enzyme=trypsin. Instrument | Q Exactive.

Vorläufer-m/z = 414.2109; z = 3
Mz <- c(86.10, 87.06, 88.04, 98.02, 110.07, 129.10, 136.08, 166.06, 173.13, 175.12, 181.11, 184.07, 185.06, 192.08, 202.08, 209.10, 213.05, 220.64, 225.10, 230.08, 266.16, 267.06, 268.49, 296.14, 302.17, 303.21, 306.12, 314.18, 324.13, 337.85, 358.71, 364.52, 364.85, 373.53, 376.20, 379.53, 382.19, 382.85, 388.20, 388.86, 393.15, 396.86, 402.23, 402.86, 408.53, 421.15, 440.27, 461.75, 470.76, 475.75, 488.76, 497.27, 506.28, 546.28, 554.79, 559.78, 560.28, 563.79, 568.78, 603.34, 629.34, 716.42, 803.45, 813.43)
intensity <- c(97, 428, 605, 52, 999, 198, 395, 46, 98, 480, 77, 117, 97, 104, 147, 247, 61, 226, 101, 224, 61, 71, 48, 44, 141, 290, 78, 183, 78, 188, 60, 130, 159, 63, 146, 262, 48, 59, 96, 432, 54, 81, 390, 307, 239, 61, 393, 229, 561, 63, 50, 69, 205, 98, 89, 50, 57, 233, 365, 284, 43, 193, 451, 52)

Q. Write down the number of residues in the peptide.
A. The peptide is 10 residues long.

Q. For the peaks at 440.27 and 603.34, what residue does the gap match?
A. Gap: 163.07 | Match: tyrosine (Y) | Residue mass: 163.06

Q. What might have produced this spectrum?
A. NDAHSLYHKR
Certainty: confident
Alternatives: -

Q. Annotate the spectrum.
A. 86.10 (imm L/I), 87.06 (a1+), 88.04 (imm D), 110.07 (imm H), 136.08 (imm Y), 175.12 (y1+), 181.11 (internal AH-CO), 202.08 (a2+), 209.10 (internal AH), 213.05 (b2-NH3+), 220.64 (y3++), 225.10 (internal HS), 230.08 (b2+), 266.16 (internal HK), 296.14 (internal AHS), 302.17 (y4++), 303.21 (y2+), 314.18 (y7+++), 324.13 (internal DAH), 337.85 (y8+++), 358.71 (y5++), 376.20 (y9+++), 402.23 (y6++), 408.53 (precursor-NH3+++), 421.15 (b4-NH3+), 440.27 (y3+), 461.75 (y7-H2O++), 470.76 (y7++), 497.27 (y8-H2O++), 506.28 (y8++), 554.79 (y9-H2O++), 563.79 (y9++), 603.34 (y4+), 716.42 (y5+), 803.45 (y6+)